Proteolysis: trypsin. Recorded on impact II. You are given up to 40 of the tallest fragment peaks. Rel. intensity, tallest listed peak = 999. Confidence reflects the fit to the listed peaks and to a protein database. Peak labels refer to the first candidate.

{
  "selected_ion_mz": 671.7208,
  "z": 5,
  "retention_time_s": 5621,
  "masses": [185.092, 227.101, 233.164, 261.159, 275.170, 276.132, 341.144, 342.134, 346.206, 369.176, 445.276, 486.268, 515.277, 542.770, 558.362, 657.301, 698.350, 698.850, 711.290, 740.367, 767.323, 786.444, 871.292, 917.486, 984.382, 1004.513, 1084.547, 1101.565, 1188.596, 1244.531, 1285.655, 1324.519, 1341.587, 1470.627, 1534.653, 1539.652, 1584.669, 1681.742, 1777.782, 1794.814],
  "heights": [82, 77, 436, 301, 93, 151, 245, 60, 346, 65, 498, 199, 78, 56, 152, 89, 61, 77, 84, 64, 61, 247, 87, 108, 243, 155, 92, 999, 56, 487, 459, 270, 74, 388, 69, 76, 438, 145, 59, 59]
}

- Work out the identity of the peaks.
  y10 = 1101.565; y4 = 445.276; b10 = 1244.531; y12 = 1285.655; b13 = 1584.669; a2 = 233.164; b12 = 1470.627; y3 = 346.206; b2 = 261.159; y7 = 786.444; int PEN = 341.144; int PLFQ = 486.268; y9 = 1004.513; y5 = 558.362; int FQ = 276.132; b14 = 1681.742; y8 = 917.486; y2 = 275.170; y10-NH3 = 1084.547; int PSMNNL = 657.301; int PS = 185.092; int PE = 227.101; y13-NH3²⁺ = 698.850; b11 = 1341.587; int PSPS = 369.176; y13-H2O²⁺ = 698.350; b15-NH3 = 1777.782; b15 = 1794.814; y10-NH3²⁺ = 542.770; y11 = 1188.596

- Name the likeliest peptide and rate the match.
  FILDGWHEMDPENPLFQPSPSMNNLVAQK
How sure: 0.99
Could also be: none